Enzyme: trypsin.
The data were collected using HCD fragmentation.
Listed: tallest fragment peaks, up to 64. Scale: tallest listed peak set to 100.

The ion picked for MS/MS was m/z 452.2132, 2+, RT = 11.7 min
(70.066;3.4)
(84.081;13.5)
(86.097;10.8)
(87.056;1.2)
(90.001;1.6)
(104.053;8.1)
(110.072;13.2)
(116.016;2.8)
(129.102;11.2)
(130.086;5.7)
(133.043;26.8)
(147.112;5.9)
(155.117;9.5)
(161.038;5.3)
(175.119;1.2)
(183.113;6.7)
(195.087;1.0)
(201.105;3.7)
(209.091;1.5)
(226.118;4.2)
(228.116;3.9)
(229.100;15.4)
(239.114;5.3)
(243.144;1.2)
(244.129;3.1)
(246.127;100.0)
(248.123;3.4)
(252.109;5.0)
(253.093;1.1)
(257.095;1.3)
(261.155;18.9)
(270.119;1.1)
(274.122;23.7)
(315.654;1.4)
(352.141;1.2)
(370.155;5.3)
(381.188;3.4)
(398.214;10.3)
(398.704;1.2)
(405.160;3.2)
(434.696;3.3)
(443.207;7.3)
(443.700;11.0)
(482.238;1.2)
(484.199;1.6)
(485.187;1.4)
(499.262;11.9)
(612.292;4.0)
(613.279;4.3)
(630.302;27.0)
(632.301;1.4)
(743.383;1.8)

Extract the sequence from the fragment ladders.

Precursor at m/z 452.2132 and 2+, hence neutral mass 902.412 Da.

y series read C-terminus first; origin at water plus a proton (19.018):
y1 147.112: +128.094 = K
y2 261.155: +114.043 = N
y3 398.214: +137.059 = H
y4 499.262: +101.048 = T
y5 630.302: +131.040 = M
y6 743.383: +113.081 = L/I
Interval from the last y ion to the full peptide (MH+): 160.04 = C(+57.02)

The b-ion series, read from the N-terminus, with a start of 1.007 (one proton):
b2 274.122: +273.115 = a mass that would fit C(+57.02) + L/I, or S + W
b3 405.160: +131.038 = M

Match = C[Carbamidomethyl]LMTHNK, mass (calc.) = 902.410 Da. These steps cannot tell L from I.

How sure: 0.99
Marked peaks: {"147.112": "y1", "261.155": "y2", "398.214": "y3", "499.262": "y4", "630.302": "y5", "315.654": "y5++", "743.383": "y6", "274.122": "b2", "405.160": "b3", "129.102": "y1-H2O", "130.086": "y1-NH3", "243.144": "y2-H2O", "244.129": "y2-NH3", "381.188": "y3-NH3", "482.238": "y4-NH3", "612.292": "y5-H2O", "613.279": "y5-NH3", "370.155": "b6-H2O++", "133.043": "a1", "246.127": "a2", "443.207": "p-H2O++", "443.700": "p-NH3++", "239.114": "internal TH", "252.109": "internal HN", "484.199": "internal MTHN", "84.081": "immonium K-NH3", "86.097": "immonium L/I", "87.056": "immonium N", "104.053": "immonium M", "110.072": "immonium H"}